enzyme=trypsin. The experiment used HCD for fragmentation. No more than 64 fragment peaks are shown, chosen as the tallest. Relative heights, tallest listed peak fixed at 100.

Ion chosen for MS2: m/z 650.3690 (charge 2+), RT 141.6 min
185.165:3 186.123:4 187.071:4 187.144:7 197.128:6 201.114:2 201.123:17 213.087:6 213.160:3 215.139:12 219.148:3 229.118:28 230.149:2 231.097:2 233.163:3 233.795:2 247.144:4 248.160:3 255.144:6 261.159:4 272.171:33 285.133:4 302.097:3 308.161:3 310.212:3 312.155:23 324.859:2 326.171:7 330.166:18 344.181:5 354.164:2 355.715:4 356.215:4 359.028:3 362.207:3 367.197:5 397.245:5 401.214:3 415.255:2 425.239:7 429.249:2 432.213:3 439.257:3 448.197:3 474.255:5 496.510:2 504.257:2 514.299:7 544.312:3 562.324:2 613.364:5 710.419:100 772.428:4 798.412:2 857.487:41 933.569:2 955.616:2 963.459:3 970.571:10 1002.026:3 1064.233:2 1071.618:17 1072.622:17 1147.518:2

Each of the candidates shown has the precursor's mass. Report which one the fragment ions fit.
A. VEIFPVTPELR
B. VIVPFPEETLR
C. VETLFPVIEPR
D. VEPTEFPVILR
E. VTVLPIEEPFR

Which one? C, VETLFPVIEPR. Matched fragment ions of the b and y series: 3 for A, 1 for B, 12 for C, 3 for D and 1 for E.

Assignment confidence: 99%
Fragment assignments: 710.419: y6 | 857.487: y7 | 272.171: y2 | 229.118: b2 | 312.155: b3-H2O | 330.166: b3 | 1072.622: y9 iso1 | 1071.618: y9 | 201.123: a2 | 215.139: TL internal | 970.571: y8 | 326.171: ETL-H2O internal | 187.144: TL-CO internal | 425.239: b4-H2O | 514.299: y4 | 197.128: PV internal | 213.087: ET-H2O internal | 255.144: y2-NH3 | 344.181: ETL internal | 613.364: y5 | 261.159: LF internal | 355.715: y6++ | 401.214: y3 | 362.207: TLF internal | 439.257: PVIE internal | 213.160: VI internal | 310.212: PVI internal | 185.165: VI-CO internal | 233.163: LF-CO internal | 429.249: y7++ | 231.097: ET internal